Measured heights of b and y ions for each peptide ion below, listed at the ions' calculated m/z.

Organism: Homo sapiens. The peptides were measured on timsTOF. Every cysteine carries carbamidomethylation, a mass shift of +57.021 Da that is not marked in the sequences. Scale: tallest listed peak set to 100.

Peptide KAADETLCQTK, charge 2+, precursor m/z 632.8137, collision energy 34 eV
(1136.525 15%) (y10)
(1118.515 71%) (b10)
(1065.488 63%) (y9)
(994.451 82%) (y8)
(879.424 100%) (y7)
(750.381 78%) (y6)
(729.378 50%) (b7)
(649.334 33%) (y5)
(616.294 71%) (b6)
(536.250 83%) (y4)
(248.160 76%) (y2)

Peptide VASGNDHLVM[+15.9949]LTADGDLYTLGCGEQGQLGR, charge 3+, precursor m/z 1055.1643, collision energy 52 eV
(1275.611 44%) (y12)
(1254.615 27%) (b12)
(1174.563 51%) (y11)
(1153.567 21%) (b11)
(1062.505 27%) (y20++)
(1061.479 57%) (y10)
(1040.483 38%) (b10)
(1004.458 28%) (y9)
(893.448 17%) (b9)
(862.407 52%) (y16++)
(844.427 49%) (y8)
(806.867 100%) (b16++)
(794.379 28%) (b8)
(787.406 32%) (y7)
(749.354 30%) (b15++)
(720.843 55%) (b14++)
(719.841 50%) (y13++)
(681.295 31%) (b7)
(663.330 45%) (b13++)
(658.363 34%) (y6)
(627.811 74%) (b12++)
(587.785 62%) (y11++)
(530.305 62%) (y5)
(345.224 68%) (y3)

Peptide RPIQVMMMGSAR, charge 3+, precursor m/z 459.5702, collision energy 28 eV
(987.494 60%) (b8)
(856.453 66%) (b7)
(783.331 29%) (y7)
(725.413 46%) (b6)
(652.291 32%) (y6)
(594.372 100%) (b5)
(566.277 27%) (b10++)
(521.250 36%) (y5)
(495.304 36%) (b4)
(494.250 42%) (b8++)
(390.210 38%) (y4)
(367.245 31%) (b3)
(333.188 36%) (y3)
(248.156 37%) (b4++)

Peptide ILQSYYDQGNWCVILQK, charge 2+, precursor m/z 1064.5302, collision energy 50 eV
(1523.731 29%) (y12)
(1368.622 38%) (b11)
(1117.582 93%) (y9)
(1068.500 68%) (b9)
(768.393 14%) (b6)
(605.329 61%) (b5)
(600.408 55%) (y5)
(501.340 49%) (y4)
(442.266 93%) (b4)
(355.234 100%) (b3)

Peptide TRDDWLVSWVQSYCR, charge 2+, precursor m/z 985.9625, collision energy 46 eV
(1483.715 48%) (y11)
(1258.621 38%) (b10)
(1184.552 44%) (y9)
(1085.483 84%) (y8)
(998.451 52%) (y7)
(787.373 100%) (b6)
(488.210 66%) (b4)
(373.183 51%) (b3)

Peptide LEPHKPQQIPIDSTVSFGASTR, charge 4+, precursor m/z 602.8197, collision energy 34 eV
(1071.595 40%) (b9)
(1012.506 17%) (y10)
(958.510 6%) (b8)
(842.457 33%) (b15++)
(830.452 32%) (b7)
(824.426 14%) (y8)
(792.923 4%) (b14++)
(742.399 37%) (b13++)
(725.358 100%) (y7)
(702.393 19%) (b6)
(698.883 49%) (b12++)
(641.369 29%) (b11++)
(638.326 77%) (y6)
(605.341 21%) (b5)
(536.301 51%) (b9++)
(491.257 84%) (y5)
(434.236 67%) (y4)
(363.199 23%) (y3)
(319.666 49%) (y6++)
(276.167 23%) (y2)

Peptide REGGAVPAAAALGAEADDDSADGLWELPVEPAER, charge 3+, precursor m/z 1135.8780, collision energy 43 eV
(1418.667 40%) (y28++)
(1403.170 35%) (b29++)
(1305.109 71%) (b27++)
(1263.585 65%) (y24++)
(1248.567 46%) (b26++)
(1228.067 76%) (y23++)
(1107.495 75%) (y20++)
(1091.006 40%) (b24++)
(1064.585 36%) (b12)
(1039.542 22%) (y9)
(1034.464 70%) (b23++)
(948.440 71%) (b21++)
(910.499 63%) (y8)
(880.464 48%) (b10)
(797.415 39%) (y7)
(601.294 68%) (y5)
(570.299 52%) (b6)
(476.254 100%) (b11++)
(472.251 69%) (y4)

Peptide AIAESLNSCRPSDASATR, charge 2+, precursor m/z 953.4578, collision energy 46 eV
(1401.643 46%) (b13)
(804.385 58%) (y8)
(699.367 87%) (b7)
(505.273 100%) (y5)
(472.240 38%) (b5)

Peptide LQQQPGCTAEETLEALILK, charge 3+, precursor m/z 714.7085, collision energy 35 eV
(1158.662 65%) (y10)
(1029.619 54%) (y9)
(984.457 83%) (b9)
(913.420 30%) (b8)
(900.576 58%) (y8)
(822.929 73%) (y15++)
(812.372 59%) (b7)
(799.529 97%) (y7)
(686.445 41%) (y6)
(665.877 97%) (y12++)
(652.341 47%) (b6)
(557.402 66%) (y5)
(498.267 81%) (b4)
(370.208 76%) (b3)
(260.197 100%) (y2)

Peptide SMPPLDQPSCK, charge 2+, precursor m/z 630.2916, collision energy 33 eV
(1041.503 44%) (y9)
(944.451 50%) (y8)
(866.408 12%) (b8)
(847.398 55%) (y7)
(769.355 38%) (b7)
(734.314 58%) (y6)
(619.287 30%) (y5)
(491.228 100%) (y4)
(394.175 84%) (y3)
(307.143 59%) (y2)